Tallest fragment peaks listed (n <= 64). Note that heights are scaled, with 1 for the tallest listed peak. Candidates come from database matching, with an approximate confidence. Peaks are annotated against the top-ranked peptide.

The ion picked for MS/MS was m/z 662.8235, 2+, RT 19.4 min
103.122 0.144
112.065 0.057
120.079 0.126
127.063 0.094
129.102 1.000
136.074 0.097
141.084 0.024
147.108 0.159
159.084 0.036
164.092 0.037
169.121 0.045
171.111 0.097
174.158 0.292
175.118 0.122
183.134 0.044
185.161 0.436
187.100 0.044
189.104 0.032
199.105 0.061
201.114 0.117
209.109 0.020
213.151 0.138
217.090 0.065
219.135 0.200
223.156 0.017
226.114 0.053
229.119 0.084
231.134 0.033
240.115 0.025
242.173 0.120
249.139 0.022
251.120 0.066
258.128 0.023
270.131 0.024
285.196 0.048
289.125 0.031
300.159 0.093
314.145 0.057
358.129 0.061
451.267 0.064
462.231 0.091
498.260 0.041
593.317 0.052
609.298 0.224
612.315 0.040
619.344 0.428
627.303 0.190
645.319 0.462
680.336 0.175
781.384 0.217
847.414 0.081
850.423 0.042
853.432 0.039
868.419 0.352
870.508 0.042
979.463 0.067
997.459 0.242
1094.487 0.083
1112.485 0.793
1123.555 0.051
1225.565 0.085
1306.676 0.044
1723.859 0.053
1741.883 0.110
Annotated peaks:
175.12 y1
462.23 y4
609.30 y5
680.34 y6
781.38 y7
868.42 y8
997.46 y9
1112.49 y10
1225.57 y11
627.30 b6-18
120.08 immonium F
Best match: VLDESTAFSAER, near certain, 99%
Mods: none
Elemental formula: C56H89N15O22
Calculated mass: 1323.6307 Da
Cleavages seen: 9 of 11
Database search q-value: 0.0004
Measured neutral mass: 1323.632 Da

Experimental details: Protease used: trypsin.